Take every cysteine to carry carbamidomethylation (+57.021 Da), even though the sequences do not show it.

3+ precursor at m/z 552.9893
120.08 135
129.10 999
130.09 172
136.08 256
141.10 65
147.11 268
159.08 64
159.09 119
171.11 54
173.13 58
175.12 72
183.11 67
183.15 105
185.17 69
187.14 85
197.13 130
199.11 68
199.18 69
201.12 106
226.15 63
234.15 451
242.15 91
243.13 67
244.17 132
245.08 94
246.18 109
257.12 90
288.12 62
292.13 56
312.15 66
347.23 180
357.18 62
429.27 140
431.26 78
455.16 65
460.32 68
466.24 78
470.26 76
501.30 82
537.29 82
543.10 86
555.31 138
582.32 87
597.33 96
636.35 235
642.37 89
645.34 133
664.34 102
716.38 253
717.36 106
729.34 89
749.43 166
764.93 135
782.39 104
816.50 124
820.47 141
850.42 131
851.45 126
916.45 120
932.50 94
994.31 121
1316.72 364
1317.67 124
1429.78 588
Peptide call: KVLGEEGKDIQIISK
Posterior probability: 99%
PTMs: none
Precursor mass error: +0.2 ppm
Intensity explained: 39%
Cleavages seen: 9 of 14
Source protein: Pyruvate kinase (CDC19, P46614)
Location: 230-244
Species: Candida albicans
Measured neutral mass: 1655.946 Da
Order not shown by the fragments: G4-E6, G7-K8, D9-Q11
Peak annotations:
* 129.10 = y1-H2O
* 130.09 = y1-NH3
* 147.11 = y1
* 234.15 = y2
* 347.23 = y3
* 460.32 = y4
* 470.26 = int. DIQI
* 501.30 = y9 2+
* 764.93 = y14 2+
* 816.50 = y7
* 1316.72 = y12
* 1429.78 = y13

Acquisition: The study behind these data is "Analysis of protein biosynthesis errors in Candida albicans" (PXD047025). The sample comes from Candida albicans. Experimental condition: strain: T0; genotype: wild type; material: cells; medium: YPD; time: exponential phase (OD 1.0-1.5). The proteins had been digested by trypsin. Spectrometer: Q Exactive.